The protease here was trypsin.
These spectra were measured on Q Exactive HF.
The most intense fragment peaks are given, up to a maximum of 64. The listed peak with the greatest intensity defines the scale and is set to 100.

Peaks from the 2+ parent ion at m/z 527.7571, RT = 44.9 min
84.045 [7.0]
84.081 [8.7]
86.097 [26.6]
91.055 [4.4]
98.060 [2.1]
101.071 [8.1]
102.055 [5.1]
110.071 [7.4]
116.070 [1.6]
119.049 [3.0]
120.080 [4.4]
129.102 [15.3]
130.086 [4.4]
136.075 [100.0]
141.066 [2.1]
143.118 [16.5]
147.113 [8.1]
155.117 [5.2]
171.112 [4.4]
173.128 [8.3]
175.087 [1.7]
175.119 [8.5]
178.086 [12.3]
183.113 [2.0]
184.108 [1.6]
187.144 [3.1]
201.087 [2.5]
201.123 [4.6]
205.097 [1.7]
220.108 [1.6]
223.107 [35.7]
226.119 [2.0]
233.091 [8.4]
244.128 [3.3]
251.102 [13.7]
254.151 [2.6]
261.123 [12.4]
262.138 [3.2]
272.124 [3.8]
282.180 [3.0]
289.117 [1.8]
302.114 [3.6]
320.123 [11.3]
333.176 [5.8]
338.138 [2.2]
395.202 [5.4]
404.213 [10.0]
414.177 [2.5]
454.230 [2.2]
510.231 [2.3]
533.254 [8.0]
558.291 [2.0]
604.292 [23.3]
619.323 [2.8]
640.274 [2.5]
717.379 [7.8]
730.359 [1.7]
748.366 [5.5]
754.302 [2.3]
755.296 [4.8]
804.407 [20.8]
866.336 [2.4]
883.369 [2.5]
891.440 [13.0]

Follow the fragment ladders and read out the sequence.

For the precursor at m/z 527.7571 in charge state 2+, the neutral mass is 1053.500 Da.

y ladder, starting at 19.018 for water plus a proton, read from the C-terminus:
y1 147.113: +128.095 = K
y2 262.138: +115.025 = perhaps D
y3 333.176: +71.038 = A
y4 404.213: +71.037 = A
y5 533.254: +129.041 = E
y6 604.292: +71.038 = A
y7 717.379: +113.087 = L/I
y8 804.407: +87.028 = S
y9 891.440: +87.033 = S
Delta mass, final y ion to intact peptide (MH+): 163.07 = Y

b ladder, read from the N-terminal end, beginning with a proton (1.007):
b2 251.102: +250.095 = maybe S + Y; order not shown
b3 338.138: +87.036 = S

These singly charged ions give only part of the sequence: YSSLAEAA(115.025 Da)K. Each L may be isoleucine.

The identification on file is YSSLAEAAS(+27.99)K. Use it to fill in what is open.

115.025: S(+27.99), 115.027 by calculation
Its calculated mass is 1053.498 Da, and the precursor gives 1053.500.

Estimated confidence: 90%
Peak annotations: y1 at 147.11, y2 at 262.14, y3 at 333.18, y4 at 404.21, y5 at 533.25, y6 at 604.29, y7 at 717.38, y8 at 804.41, y9 at 891.44, b2 at 251.10, b3 at 338.14, y1-H2O at 129.10, y1-NH3 at 130.09, y2-H2O at 244.13, b2-H2O at 233.09, b3-H2O at 320.12, a2 at 223.11, internal SL-CO at 173.13, internal SL-H2O at 183.11, internal AE at 201.09, internal SL at 201.12, internal AEA at 272.12, E-H2O immonium at 84.05, K-NH3 immonium at 84.08, L/I immonium at 86.10, E immonium at 102.06, Y immonium at 136.08